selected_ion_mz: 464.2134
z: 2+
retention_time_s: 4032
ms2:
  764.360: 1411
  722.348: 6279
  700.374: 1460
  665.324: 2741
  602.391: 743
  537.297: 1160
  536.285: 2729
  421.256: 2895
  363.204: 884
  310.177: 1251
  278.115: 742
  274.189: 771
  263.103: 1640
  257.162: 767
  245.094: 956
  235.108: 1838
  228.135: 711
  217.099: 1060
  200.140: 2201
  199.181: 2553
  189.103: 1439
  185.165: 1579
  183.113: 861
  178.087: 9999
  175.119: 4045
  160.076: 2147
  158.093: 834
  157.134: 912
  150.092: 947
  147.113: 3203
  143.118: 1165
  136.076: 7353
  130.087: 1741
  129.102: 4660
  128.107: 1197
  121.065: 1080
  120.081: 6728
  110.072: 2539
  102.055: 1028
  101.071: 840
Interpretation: [Acetyl]-YGEDFVR
Estimated probability: 0.85
Alternative assignments: nothing close
PTMs: acetylation on the N-terminus
Theoretical neutral mass: 926.4134 Da
Error: -1.2 ppm
Share of listed intensity explained: 57%
Cleavages seen: 6 of 6
From protein: Beta-1,3-glucan-binding protein (Q9NL89)
Position in protein: 241-247
What each peak is:
178.087  a1
136.076  Imm-Y
120.081  Imm-F
722.348  y6
175.119  y1
421.256  y3
665.324  y5
536.285  y4
235.108  a2
263.103  b2
102.055  Imm-E
245.094  b2-18
158.093  y1-17
274.189  y2
257.162  y2-17

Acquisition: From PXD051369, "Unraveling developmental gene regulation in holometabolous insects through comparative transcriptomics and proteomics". Sample origin: Bombyx mori. Cryo-milled whole animals lysed in LDS/DTT, short NuPAGE gel run, in-gel trypsin digestion, C18 StageTips; 50 cm C18 nanoLC, Orbitrap Exploris 480, positive mode, top-20 DDA; MaxQuant LFQ. The sample: material: whole animal; time: pupa, day 3 post-pupation; stage: pupa. Proteins were subjected to digestion with trypsin. MS/MS on Orbitrap Exploris 480, fragmentation by HCD.